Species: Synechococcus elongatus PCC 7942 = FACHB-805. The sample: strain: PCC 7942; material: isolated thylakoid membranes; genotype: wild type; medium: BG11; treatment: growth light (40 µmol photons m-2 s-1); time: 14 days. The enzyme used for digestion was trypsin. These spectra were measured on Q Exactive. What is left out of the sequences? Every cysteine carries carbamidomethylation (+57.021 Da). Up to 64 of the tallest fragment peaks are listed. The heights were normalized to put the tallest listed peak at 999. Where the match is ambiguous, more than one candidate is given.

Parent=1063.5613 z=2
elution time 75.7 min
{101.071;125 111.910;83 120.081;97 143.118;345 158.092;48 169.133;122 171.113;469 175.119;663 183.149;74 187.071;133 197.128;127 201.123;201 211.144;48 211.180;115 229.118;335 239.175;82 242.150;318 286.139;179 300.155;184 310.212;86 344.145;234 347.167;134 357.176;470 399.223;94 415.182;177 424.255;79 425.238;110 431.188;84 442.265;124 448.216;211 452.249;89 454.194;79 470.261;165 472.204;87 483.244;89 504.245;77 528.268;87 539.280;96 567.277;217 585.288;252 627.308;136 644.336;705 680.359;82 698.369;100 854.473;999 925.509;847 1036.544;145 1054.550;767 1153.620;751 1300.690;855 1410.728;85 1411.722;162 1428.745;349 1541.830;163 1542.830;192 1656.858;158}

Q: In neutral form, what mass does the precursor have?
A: Neutral mass = 2 × (m/z − 1.00728) = 2125.108 Da.

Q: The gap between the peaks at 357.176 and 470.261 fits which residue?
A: Gap of 113.085 observed, consistent with residue mass 113.084 for leucine or isoleucine (L/I).

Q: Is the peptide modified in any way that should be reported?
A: No, there is none to report.

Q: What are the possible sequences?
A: GLADLDLQFVEAPLPVTGDR
How sure: very high
Next best: none in contention

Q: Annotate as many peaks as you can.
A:
101.071,immonium Q
120.081,immonium F
143.118,a2
158.092,y1-NH3
169.133,internal-PV-CO
171.113,b2
175.119,y1
183.149,internal-PL-CO
187.071,internal-AD
197.128,internal-PV
201.123,internal-VT
211.144,internal-PL
229.118,internal-DL
242.150,b3
300.155,internal-LAD
310.212,internal-LPV
344.145,internal-DLD
347.167,y3
357.176,b4
415.182,internal-ADLD
431.188,y4-NH3
442.265,a5
448.216,y4
452.249,b5-H2O
470.261,b5
504.245,internal-DLQF
567.277,b6-H2O
585.288,b6
627.308,y6-NH3
644.336,y6
680.359,b7-H2O
698.369,b7
854.473,y8
925.509,y9
1036.544,y10-H2O
1054.550,y10
1153.620,y11
1300.690,y12
1410.728,y13-H2O
1411.722,y13-NH3
1428.745,y13
1541.830,y14
1542.830,y14 13C
1656.858,y15

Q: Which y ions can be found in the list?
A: y1, y3, y4, y6, y8, y9, y10, y11, y12, y13, y14 and y15.

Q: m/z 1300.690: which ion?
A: The annotation at m/z 1300.690 is y12, which stands for the last 12 residues (FVEAPLPVTGDR), charge 1+.

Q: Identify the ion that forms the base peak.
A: The ion at m/z 854.473 is y8, corresponding to the last 8 residues (PLPVTGDR), charge 1+.